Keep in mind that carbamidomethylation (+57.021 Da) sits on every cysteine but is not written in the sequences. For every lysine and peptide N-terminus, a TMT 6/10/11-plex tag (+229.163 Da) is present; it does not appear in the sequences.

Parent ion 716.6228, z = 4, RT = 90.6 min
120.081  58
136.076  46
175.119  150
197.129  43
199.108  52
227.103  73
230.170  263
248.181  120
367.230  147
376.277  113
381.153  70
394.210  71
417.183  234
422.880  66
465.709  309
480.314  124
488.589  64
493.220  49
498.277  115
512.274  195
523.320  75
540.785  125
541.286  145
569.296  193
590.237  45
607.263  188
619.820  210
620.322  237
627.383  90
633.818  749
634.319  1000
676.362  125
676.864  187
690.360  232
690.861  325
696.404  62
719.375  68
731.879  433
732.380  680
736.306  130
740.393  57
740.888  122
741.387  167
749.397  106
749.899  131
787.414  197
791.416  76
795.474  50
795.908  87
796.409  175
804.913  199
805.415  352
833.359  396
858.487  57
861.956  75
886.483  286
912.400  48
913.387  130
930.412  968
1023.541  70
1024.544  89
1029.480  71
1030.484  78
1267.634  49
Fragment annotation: y1 175.119, y4 493.220, y5 607.263, y6 736.306, y7 833.359, y7²⁺ 417.183, y8 930.412, y8²⁺ 465.709, y9 1029.480, b1 367.230, b2 480.314, b3 627.383, b4 787.414, b4²⁺ 394.210, b5 886.483, b6 1023.541, b6²⁺ 512.274, b7²⁺ 540.785, b8²⁺ 569.296, b9²⁺ 633.818, b9³⁺ 422.880, b10²⁺ 690.360, b11²⁺ 740.888, b12²⁺ 804.913, y5-NH3 590.237, y8-H2O 912.400, y8-NH3 913.387, y11-NH3²⁺ 619.820, b11-H2O²⁺ 731.879, b12-H2O²⁺ 795.908, a5 858.487, VP internal 197.129, PE-CO internal 199.108, PE internal 227.103, HGGE internal 381.153, imm. F 120.081, tag ion 230.170, b7²⁺ M+1 541.286, y11-NH3²⁺ M+1 620.322, b9²⁺ M+1 634.319, b10²⁺ M+1 690.861, b11-H2O²⁺ M+1 732.380, b11²⁺ M+1 741.387, b12²⁺ M+1 805.415, b6 M+1 1024.544, y9 M+1 1030.484
Peptide call: HIFCVHGGEITQLLVPPENCSAR
Probability: 0.99
Molecular formula: C122[13C]4H200N35[15N]O36S2
Calculated mass: 2862.4472 Da
Bonds covered: 19 of 22
Protein: WD repeat-containing protein 7 (Wdr7, Q920I9)
Species: Mus musculus
Measured neutral mass: 2862.462 Da

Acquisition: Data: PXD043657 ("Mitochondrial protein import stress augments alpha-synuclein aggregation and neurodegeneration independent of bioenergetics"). Sample species: Mus musculus. Protease for the digest: trypsin. Recorded on Orbitrap Fusion Lumos.